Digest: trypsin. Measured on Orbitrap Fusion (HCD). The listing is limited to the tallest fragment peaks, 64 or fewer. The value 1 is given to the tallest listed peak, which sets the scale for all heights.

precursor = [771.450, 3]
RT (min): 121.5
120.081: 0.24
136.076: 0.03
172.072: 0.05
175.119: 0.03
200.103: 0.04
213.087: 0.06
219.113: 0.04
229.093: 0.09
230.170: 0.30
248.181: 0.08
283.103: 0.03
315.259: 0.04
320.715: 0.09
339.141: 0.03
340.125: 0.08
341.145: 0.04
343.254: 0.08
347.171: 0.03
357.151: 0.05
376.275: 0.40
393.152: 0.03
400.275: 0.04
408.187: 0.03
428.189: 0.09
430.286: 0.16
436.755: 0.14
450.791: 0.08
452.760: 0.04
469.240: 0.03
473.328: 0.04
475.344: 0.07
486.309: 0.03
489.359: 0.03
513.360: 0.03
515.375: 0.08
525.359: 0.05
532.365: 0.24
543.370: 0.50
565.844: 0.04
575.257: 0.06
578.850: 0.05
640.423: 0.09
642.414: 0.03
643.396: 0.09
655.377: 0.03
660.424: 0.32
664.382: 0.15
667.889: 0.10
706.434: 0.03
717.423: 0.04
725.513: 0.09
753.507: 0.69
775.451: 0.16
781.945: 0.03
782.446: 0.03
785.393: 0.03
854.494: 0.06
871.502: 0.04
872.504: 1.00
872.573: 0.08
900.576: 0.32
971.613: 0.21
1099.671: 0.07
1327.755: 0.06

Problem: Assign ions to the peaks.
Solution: y1 +K[TMT6plex] = 376.28; y2 +V = 475.34; y3 +G = 532.37; y4 +Q = 660.42; y5 +D = 775.45; y6 +P = 872.50; y6++ = 436.76; b1 +[TMT6plex]-I = 343.25; b2 +S = 430.29; b3 +L = 543.37; b4 +P = 640.42; b5 +I = 753.51; b6 +F = 900.58; b7 +A = 971.61; b8 +Q = 1099.67; b11 +GNG = 1327.76; y4-H2O = 642.41; y4-NH3 = 643.40; y6-H2O = 854.49; b3-H2O = 525.36; a1 = 315.26; a3 = 515.38; a5 = 725.51; internal GN = 172.07; internal AQ = 200.10; internal PD = 213.09; internal FA = 219.11; internal GNG = 229.09; internal PDQ = 341.15; internal FAQ = 347.17; internal QGNG = 357.15; F immonium = 120.08; tag ion = 230.17

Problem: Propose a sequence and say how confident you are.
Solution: [TMT6plex]-ISLPIFAQGNGIPDQGVK[TMT6plex]
Confidence: very strong

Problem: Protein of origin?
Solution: Laminin subunit gamma-1 (LanB2, P15215), residues 623 to 640.

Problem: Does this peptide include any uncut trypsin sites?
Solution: No, none.

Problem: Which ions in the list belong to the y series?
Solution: y1, y2, y3, y4, y5 and y6.

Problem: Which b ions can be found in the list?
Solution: b1, b2, b3, b4, b5, b6, b7, b8 and b11.